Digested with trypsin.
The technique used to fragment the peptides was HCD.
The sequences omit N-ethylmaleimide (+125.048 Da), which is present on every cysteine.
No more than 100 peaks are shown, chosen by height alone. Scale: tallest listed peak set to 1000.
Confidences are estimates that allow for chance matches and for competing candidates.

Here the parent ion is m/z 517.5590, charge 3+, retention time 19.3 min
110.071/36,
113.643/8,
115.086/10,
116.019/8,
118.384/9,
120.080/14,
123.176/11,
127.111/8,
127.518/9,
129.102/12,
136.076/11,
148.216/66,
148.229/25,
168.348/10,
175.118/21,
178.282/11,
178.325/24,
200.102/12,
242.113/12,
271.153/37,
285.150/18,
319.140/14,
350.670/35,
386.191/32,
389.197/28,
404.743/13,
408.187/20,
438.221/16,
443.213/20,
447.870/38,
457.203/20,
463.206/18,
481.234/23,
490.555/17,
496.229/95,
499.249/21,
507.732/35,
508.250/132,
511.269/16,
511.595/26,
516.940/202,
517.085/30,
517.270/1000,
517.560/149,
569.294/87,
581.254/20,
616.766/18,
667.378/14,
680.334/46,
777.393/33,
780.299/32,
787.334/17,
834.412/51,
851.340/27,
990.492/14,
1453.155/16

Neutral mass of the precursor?
In daltons, 1549.655, from (m/z − 1.00728) × 3.

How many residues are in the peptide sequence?
12 residues in total.

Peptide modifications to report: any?
Yes, the peptide has oxidation on M9.

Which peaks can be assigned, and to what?
319.140,y2
780.299,y6
851.340,y7
569.294,b4
285.150,b4++
350.670,b5++
386.191,b6++
443.213,b7++
507.732,b8++
581.254,b9++
616.766,b10++
787.334,y7-CH4SO
496.229,prec-CH4SO+++
517.560,prec+++
110.071,immonium H
120.080,immonium F
136.076,immonium Y

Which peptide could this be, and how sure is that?
FRQHMANEM(+15.99)AHY
Certainty: very strong